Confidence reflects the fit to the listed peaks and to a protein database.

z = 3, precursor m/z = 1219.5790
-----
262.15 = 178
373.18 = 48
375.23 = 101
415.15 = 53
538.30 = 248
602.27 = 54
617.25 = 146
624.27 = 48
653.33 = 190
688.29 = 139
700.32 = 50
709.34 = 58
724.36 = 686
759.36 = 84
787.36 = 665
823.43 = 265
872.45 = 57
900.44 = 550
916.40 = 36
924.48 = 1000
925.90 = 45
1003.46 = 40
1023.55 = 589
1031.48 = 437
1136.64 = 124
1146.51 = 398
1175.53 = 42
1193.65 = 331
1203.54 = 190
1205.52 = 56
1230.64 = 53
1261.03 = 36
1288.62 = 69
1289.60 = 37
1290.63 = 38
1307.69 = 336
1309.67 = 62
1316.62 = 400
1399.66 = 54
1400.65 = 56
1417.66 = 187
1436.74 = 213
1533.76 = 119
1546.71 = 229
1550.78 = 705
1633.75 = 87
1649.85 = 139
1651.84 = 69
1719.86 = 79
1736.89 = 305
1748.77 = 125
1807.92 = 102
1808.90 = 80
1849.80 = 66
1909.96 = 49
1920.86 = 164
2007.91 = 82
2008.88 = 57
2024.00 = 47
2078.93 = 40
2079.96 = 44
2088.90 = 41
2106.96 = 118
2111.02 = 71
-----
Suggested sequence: RTDEDAVLMDGLTESDTASVNENGLVTVADYISR (confident, 99%)
Modified residues: none | Elemental formula: C151H246N42O61S | Theoretical neutral mass: 3655.7159 Da | Mass error: -0.2 ppm | Intensity explained: 91% | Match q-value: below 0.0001 | Species: Mus musculus | Neutral mass: 3655.715 Da
Fragment matches: y8 (924.48) | y14 (1550.78) | y6 (724.36) | b7 (787.36) | y9 (1023.55) | b8 (900.44) | b9 (1031.48) | b12 (1316.62) | b10 (1146.51) | y12 (1307.69) | y11 (1193.65) | y16 (1736.89) | y7 (823.43) | y4 (538.30) | b14 (1546.71) | y13 (1436.74) | b11 (1203.54) | y5 (653.33) | b13 (1417.66) | y2 (262.15) | b18 (1920.86) | b5 (617.25) | b6 (688.29) | y15 (1649.85) | b16 (1748.77) | y10 (1136.64) | y14-17 (1533.76) | b20 (2106.96) | y17 (1807.92) | y3 (375.23) | b15 (1633.75) | a7 (759.36) | y16-17 (1719.86) | y20 (2111.02) | a12 (1288.62) | b17 (1849.80) | b13^2 (709.34) | a8 (872.45) | b11^2 (602.27) | b13-18 (1399.66) | b13-18^2 (700.32) | b3 (373.18) | y19 (2024.00) | b22^2 (1175.53) | b17-18^2 (916.40)

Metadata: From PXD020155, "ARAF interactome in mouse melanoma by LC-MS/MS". The biological material was derived from Mus musculus. Sample details: strain: NRAS-mutated mouse melanoma cells; material: cultured melanoma cells; medium: HAM F-12 with 10% fetal bovine serum; extract: anti-ARAF immunoprecipitation, on-bead tryptic digest. Protease for the digest: trypsin. Acquired on Q Exactive HF-X with HCD.